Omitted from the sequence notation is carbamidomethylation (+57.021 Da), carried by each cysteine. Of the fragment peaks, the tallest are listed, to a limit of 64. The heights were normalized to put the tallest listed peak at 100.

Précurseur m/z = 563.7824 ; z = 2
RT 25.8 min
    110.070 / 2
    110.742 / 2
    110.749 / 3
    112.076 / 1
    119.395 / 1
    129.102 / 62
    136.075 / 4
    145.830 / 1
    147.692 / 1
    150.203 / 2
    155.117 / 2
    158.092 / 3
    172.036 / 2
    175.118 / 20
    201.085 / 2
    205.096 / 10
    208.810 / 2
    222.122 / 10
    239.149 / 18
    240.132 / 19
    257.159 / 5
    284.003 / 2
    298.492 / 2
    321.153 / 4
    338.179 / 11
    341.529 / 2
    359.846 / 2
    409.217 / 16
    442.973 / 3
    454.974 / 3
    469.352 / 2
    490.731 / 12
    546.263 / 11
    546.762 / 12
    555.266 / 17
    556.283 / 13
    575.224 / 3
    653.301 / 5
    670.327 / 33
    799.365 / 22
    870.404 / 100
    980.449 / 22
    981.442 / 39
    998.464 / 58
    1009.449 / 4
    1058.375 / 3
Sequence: KQAENFAYR
P(correct): 99%
Molecular formula: C50H75N15O15 | Precursor mass error: -5.7 ppm | Precursor neutral mass: 1125.550 Da | Order not shown by the fragments: none
Identified fragments:
870.40 → y7
998.46 → y8
981.44 → y8-NH3
670.33 → y5
799.37 → y6
980.45 → y8-H2O
175.12 → y1
240.13 → b2-NH3
239.15 → b2-H2O
555.27 → p-NH3²⁺
409.22 → y3
556.28 → y4
490.73 → y8-H2O²⁺
338.18 → y2
653.30 → y5-NH3
257.16 → b2
136.08 → imm(Y)
321.15 → y2-NH3
158.09 → y1-NH3
201.09 → int(AE)

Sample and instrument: Sample species: Homo sapiens. Proteolytic enzyme: trypsin. Ions fragmented via HCD.